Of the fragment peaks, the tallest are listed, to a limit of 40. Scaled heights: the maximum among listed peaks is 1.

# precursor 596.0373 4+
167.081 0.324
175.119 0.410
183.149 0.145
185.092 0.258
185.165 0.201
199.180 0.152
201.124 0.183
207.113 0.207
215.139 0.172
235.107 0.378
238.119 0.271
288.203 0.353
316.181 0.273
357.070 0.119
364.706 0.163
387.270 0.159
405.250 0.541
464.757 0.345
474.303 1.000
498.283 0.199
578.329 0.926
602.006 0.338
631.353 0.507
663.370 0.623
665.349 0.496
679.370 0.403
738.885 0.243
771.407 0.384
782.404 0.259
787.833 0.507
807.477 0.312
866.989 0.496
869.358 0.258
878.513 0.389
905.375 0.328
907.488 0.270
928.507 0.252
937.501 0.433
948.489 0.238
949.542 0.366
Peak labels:
175.119  y1
288.203  y2
387.270  y3
474.303  y4
807.477  y7
878.513  y8
949.542  y9
665.349  y13²⁺
738.885  y14²⁺
782.404  y15²⁺
905.375  b8
787.833  b15²⁺
869.358  b16²⁺
Match: DRGWESSSFAGDHAAYAVSVIR - very high
Elemental formula: C104H153N31O34 | Monoisotopic mass: 2380.1196 Da | Precursor mass error: +0.2 ppm | Explained intensity: 37% | Bonds covered: 11 of 21 | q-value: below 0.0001 | Protein match: DBF4-type zinc finger-containing protein 2 homolog (Zdbf2, Q5SS00) | Precursor neutral mass: 2380.120 Da

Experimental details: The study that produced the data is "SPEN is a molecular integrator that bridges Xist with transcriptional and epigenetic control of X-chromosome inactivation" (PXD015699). The biological source of the sample is Mus musculus. Experimental condition: material: nuclear extract; extract: GFP-trap immunoprecipitate. Protein digestion was performed with trypsin. Instrument: Q Exactive HF-X, HCD.